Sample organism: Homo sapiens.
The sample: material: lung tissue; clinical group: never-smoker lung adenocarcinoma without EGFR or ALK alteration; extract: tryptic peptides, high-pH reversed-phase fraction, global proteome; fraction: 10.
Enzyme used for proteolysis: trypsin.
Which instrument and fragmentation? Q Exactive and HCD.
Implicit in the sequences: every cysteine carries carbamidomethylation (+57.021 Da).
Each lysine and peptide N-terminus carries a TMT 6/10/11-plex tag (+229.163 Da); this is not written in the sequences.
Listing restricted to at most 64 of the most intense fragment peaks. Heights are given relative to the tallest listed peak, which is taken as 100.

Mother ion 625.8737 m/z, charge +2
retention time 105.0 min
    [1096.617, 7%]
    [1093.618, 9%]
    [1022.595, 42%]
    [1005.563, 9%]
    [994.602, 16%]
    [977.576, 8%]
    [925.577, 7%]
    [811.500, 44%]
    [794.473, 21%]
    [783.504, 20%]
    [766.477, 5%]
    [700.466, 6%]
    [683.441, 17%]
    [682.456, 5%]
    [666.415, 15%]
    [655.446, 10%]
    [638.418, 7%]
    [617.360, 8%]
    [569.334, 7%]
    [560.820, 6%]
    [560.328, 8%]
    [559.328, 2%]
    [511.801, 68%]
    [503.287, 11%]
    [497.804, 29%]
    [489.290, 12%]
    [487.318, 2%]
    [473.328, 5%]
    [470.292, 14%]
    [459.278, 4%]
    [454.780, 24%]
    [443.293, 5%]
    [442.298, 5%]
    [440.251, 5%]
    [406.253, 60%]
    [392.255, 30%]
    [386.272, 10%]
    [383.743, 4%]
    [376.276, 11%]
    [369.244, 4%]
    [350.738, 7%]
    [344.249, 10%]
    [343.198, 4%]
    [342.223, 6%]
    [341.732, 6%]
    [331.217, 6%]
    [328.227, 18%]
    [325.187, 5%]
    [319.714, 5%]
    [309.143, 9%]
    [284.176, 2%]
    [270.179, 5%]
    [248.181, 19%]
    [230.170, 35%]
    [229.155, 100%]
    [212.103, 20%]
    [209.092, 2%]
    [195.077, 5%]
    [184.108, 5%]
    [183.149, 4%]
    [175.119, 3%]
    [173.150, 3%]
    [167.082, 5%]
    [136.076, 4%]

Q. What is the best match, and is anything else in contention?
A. RTPVQPNPI
Assignment confidence: almost certain, 99%
Next best: n/a

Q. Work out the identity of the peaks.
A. internal PN-CO (184.108), internal PN (212.103), y2 (229.155), tag ion (230.170), y3-H2O (325.187), b4(2+) (342.223), y3 (343.198), b1 (386.272), b5(2+) (406.253), y4 (440.251), b6(2+) (454.780), b2-NH3 (470.292), b2 (487.318), b7-NH3(2+) (503.287), b7(2+) (511.801), b8(2+) (560.328), prec-NH3(2+) (617.360), a4 (655.446), b4-NH3 (666.415), b4 (683.441), a5 (783.504), b5-NH3 (794.473), b5 (811.500), a7 (994.602), b7-NH3 (1005.563), b7 (1022.595)